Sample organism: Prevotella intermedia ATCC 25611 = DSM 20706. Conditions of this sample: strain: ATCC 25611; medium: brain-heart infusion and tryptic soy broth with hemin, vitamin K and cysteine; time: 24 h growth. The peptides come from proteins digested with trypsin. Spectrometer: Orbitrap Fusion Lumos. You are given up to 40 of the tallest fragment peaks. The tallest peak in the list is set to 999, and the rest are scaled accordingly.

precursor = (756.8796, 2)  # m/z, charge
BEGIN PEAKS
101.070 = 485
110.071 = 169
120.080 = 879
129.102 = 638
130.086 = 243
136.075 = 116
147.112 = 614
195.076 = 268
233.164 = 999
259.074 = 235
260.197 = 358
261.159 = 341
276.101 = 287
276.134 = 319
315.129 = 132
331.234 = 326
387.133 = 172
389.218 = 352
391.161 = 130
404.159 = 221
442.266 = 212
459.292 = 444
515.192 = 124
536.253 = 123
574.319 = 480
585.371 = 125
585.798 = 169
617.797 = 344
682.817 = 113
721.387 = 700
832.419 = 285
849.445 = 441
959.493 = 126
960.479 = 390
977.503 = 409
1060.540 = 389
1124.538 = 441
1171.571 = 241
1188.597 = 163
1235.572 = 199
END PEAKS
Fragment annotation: y1 +K = 147.112 | y2 +L = 260.197 | y3 +A = 331.234 | y4 +Q = 459.292 | y5 +D = 574.319 | y6 +F = 721.387 | y7 +Q = 849.445 | y8 +Q = 977.503 | y9 +M(ox) = 1124.538 | b2 +LF = 261.159 | b3 +Q = 389.218 | b4 +M(ox) = 536.253 | y1-H2O = 129.102 | y1-NH3 = 130.086 | y4-NH3 = 442.266 | y7-NH3 = 832.419 | y8-H2O = 959.493 | y8-NH3 = 960.479 | y9-CH4SO = 1060.540 | y10-CH4SO = 1188.597 | y10-H2O^2+ = 617.797 | a2 = 233.164 | int QM(ox) = 276.101 | int FQ = 276.134 | int DQA = 315.129 | int QFD = 391.161 | int QM(ox)Q = 404.159 | immonium Q = 101.070 | immonium F = 120.080
Call: LFQM(ox)QQFDQALK
How sure: near certain
Modifications: oxidation on M4; Calculated mass: 1511.7443 Da; Precursor error: +0.3 ppm; Bond coverage: 10 of 11; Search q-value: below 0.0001; Measured neutral mass: 1511.745 Da; Order not shown by the fragments: L1-F2